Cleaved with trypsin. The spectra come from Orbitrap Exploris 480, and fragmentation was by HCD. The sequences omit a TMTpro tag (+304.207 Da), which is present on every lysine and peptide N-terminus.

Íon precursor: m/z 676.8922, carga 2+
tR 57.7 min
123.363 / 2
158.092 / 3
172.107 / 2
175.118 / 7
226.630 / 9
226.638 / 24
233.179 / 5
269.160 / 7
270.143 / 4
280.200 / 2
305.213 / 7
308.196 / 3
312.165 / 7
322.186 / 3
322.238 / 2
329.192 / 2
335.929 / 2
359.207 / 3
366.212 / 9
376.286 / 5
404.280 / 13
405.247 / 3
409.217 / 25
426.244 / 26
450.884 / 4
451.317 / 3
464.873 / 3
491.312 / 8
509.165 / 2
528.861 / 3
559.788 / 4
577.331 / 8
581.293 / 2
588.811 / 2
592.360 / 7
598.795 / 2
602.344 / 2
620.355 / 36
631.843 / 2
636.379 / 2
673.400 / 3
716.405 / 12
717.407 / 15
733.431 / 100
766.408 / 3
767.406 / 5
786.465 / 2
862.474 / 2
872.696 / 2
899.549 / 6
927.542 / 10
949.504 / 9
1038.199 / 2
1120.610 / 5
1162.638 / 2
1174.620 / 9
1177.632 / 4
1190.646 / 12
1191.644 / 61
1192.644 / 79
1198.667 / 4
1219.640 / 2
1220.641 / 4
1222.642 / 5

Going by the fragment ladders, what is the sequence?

With a charge of 2+, the precursor at m/z 676.8922 amounts to 1351.770 Da as a neutral molecule.

The y series goes from the C-terminus, and its starting value is water plus a proton (19.018):
y1 175.118: +156.100 = R
y3 329.192: +154.074 = tentatively G + P, order unknown
y4 426.244: +97.052 = P
y6 636.379: +210.135 = tentatively L/I + P, order unknown
y7 733.431: +97.052 = P
y8 862.474: +129.043 = E
y9 949.504: +87.030 = S
Remaining mass between the last y ion and MH+: 403.27 = V with the terminal +304.21

We read the b series from the N-terminus, starting from a proton (1.007):
b1 404.280: +403.273 = V with the terminal +304.21
b2 491.312: +87.032 = S
b3 620.355: +129.043 = E
b4 717.407: +97.052 = P
b6 927.542: +210.135 = tentatively L/I + P, order unknown

Together the steps give VSEP(210.135 Da)P(154.074 Da)R, with each open stretch written as its mass.

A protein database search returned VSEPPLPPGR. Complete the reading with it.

The gap of 210.135 is PL, calculated 210.137.
The gap of 154.074 is PG, calculated 154.074.
Total: 1351.778 Da calculated, 1351.770 Da from the precursor.

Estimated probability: 0.99
Assignments: 175.118 = y1; 329.192 = y3; 426.244 = y4; 636.379 = y6; 733.431 = y7; 862.474 = y8; 949.504 = y9; 404.280 = b1; 491.312 = b2; 620.355 = b3; 717.407 = b4; 927.542 = b6; 158.092 = y1-NH3; 312.165 = y3-NH3; 409.217 = y4-NH3; 716.405 = y7-NH3; 602.344 = b3-H2O; 376.286 = a1; 592.360 = a3; 899.549 = a6; 308.196 = int PPL; 405.247 = int PPLP; 305.213 = cleaved tag